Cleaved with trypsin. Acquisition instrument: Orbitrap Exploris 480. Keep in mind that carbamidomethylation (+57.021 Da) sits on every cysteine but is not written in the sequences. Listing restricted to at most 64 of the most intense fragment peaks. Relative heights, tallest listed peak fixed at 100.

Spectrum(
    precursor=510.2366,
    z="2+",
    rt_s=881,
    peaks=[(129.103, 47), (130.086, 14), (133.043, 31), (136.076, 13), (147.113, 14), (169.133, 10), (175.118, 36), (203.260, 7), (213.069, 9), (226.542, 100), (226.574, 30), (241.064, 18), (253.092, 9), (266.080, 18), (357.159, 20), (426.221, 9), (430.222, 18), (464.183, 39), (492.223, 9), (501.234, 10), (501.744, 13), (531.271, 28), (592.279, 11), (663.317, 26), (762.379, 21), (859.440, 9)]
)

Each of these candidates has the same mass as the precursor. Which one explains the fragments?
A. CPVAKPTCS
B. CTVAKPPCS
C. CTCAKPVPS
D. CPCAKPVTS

The answer is A. Count of matched b and y ions: 8 for A, 3 for B, 2 for C and 3 for D.

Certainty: secure
Fragment annotation:
133.043 → a1+
266.080 → y2+
357.159 → b3+
430.222 → y8++
464.183 → y4+
501.234 → parent-H2O++
592.279 → y5+
663.317 → y6+
762.379 → y7+
859.440 → y8+